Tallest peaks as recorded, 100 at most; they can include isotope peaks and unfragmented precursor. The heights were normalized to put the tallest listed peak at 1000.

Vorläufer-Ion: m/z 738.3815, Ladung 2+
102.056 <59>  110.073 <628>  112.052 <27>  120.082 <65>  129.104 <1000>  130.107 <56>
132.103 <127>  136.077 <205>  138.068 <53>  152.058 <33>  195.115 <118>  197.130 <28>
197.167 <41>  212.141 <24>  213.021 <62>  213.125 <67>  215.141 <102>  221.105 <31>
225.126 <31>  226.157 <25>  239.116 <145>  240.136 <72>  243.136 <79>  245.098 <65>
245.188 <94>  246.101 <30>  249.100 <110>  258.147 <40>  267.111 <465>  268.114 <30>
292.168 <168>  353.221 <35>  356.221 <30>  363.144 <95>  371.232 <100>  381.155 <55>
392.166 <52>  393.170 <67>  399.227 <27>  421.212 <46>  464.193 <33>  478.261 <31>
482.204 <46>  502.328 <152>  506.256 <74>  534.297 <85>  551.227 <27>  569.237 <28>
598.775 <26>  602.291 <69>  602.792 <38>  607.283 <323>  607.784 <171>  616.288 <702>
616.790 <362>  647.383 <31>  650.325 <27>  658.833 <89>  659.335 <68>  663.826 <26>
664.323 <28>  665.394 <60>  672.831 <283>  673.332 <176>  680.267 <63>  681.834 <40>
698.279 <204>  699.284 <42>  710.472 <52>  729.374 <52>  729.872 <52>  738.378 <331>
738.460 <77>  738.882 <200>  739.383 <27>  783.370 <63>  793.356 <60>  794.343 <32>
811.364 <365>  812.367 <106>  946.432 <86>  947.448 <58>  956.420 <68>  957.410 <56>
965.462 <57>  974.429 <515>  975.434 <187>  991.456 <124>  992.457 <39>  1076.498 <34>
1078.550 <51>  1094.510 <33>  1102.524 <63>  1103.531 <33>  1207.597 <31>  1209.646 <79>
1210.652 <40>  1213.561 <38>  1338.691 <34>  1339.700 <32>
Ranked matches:
- HENTSELYKELL [secure]
Monoisotopic mass: 1474.7304 Da; Precursor error: +12.2 ppm; Cleavages seen: 11 of 11; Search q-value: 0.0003; Species: Homo sapiens; Residues whose order the peaks leave open: none
Labelled peaks:
ion	m/z
immonium E	102.056
immonium H	110.073
y1	132.103
immonium Y	136.077
int. EL-CO	215.141
int. EL-H2O	225.126
a2	239.116
int. KE-H2O	240.136
int. EL	243.136
y2	245.188
b2-H2O	249.100
int. KE	258.147
b2	267.111
b2 isotope	268.114
int. YK	292.168
int. KEL-H2O	353.221
y3-H2O	356.221
b3-H2O	363.144
int. KEL	371.232
b3	381.155
int. YKE	421.212
b4-H2O	464.193
b4	482.204
y4	502.328
int. ELYK	534.297
b5-H2O	551.227
b5	569.237
b10-H2O++	607.283
b10-H2O++ isotope	607.784
b10++	616.288
b10++ isotope	616.790
y5-H2O	647.383
b11-H2O++	663.826
b11-NH3++	664.323
y5	665.394
b11++	672.831
b11++ isotope	673.332
b6-H2O	680.267
b6	698.279
b6 isotope	699.284
precursor-H2O++	729.374
precursor-H2O++ isotope	729.872
precursor++	738.378
precursor++ isotope	738.882
precursor++ 2nd isotope	739.383
a7	783.370
b7-H2O	793.356
b7-NH3	794.343
b7	811.364
b7 isotope	812.367
a8	946.432
a8 isotope	947.448
b8-H2O	956.420
b8-NH3	957.410
b8	974.429
b8 isotope	975.434
b9	1102.524
b9 isotope	1103.531
y10	1209.646
y10 isotope	1210.652
b10-H2O	1213.561
y11	1338.691
y11 isotope	1339.700

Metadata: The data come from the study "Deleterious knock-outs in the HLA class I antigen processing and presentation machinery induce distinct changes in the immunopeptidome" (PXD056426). The sample is from Homo sapiens. Recorded for this sample: strain: HAP1; material: cultured cells; extract: HLA class I immunopeptides (W6/32 immunoprecipitation). No enzymatic digestion preceded the measurement of these peptides. MS/MS on Q Exactive HF, fragmentation by HCD.